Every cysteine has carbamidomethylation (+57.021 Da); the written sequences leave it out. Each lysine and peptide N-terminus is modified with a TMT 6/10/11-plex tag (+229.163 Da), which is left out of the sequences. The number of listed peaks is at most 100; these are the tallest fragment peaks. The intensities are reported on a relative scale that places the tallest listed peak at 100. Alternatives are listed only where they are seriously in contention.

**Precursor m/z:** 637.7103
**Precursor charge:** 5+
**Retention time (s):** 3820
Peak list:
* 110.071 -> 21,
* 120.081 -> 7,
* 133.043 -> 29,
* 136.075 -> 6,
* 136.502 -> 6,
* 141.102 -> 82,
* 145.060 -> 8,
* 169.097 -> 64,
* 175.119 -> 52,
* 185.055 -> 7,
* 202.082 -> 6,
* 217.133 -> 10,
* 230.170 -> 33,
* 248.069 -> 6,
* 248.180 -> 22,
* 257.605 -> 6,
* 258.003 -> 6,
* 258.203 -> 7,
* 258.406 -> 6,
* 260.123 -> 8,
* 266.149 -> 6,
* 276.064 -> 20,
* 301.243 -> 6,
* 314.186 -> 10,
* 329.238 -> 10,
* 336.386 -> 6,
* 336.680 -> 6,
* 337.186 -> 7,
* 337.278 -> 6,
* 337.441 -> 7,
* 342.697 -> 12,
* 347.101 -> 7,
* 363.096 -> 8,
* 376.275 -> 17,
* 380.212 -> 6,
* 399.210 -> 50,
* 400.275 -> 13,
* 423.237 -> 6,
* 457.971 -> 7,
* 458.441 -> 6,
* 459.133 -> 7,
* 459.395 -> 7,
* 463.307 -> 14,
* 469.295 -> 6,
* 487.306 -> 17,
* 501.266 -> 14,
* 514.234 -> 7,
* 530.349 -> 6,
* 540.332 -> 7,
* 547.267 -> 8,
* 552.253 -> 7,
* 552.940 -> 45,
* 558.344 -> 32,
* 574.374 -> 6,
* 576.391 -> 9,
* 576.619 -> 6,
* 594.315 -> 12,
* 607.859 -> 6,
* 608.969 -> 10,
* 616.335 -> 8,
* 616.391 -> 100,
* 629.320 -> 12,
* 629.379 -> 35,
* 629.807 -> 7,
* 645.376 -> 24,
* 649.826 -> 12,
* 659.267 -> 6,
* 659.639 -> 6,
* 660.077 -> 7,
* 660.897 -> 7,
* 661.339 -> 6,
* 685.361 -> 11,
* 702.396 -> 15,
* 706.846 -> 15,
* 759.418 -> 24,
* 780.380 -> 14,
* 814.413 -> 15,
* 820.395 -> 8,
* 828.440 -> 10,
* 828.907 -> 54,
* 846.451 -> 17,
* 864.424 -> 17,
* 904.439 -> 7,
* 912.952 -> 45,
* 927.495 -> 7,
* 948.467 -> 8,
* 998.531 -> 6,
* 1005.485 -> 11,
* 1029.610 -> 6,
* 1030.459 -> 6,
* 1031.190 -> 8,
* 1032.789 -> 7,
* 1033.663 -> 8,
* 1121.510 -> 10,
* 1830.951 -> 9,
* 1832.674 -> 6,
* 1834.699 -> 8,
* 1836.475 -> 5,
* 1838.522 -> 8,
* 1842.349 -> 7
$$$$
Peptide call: VASASGGSCDAPAPAPFNHRPGSHLDSHR
Match confidence: confident, 99%
Share of listed intensity explained: 60%; Bonds covered: 20 of 28; Measured neutral mass: 3183.515 Da
Labelled peaks: 175.119 y1, 399.210 y3, 514.234 y4, 1005.485 y9, 649.826 y11 2+, 706.846 y12 2+, 780.380 y13 2+, 828.907 y14 2+, 552.940 y14 3+, 864.424 y15 2+, 576.619 y15 3+, 912.952 y16 2+, 608.969 y16 3+, 948.467 y17 2+, 329.238 b1, 400.275 b2, 487.306 b3, 558.344 b4, 645.376 b5, 702.396 b6, 759.418 b7, 846.451 b8, 1121.510 b10, 820.395 y14-NH3 2+, 904.439 y16-NH3 2+, 469.295 b3-H2O, 540.332 b4-H2O, 828.440 b8-H2O, 301.243 a1, 530.349 a4, 141.102 int AP-CO, 145.060 int SG, 169.097 int AP, 202.082 int SGG, 248.069 int SC, 266.149 int PAP, 276.064 int CD, 337.186 int APAP, 347.101 int CDA, 363.096 int SCD, 110.071 imm(H), 120.081 imm(F), 133.043 imm(C(cam)), 230.170 tag ion

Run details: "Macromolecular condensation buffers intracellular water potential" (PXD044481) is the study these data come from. Taxon: Mus musculus. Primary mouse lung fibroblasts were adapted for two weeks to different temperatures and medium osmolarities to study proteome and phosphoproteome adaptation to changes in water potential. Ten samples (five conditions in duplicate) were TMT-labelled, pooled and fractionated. Sample details: material: primary lung fibroblasts; tmt channels: control, hypoosmotic, hyperosmotic, low temperature, high temperature (duplicates) mixed in one run. Proteolysis: trypsin. For these measurements the instrument was Q Exactive and fragmentation was done by HCD.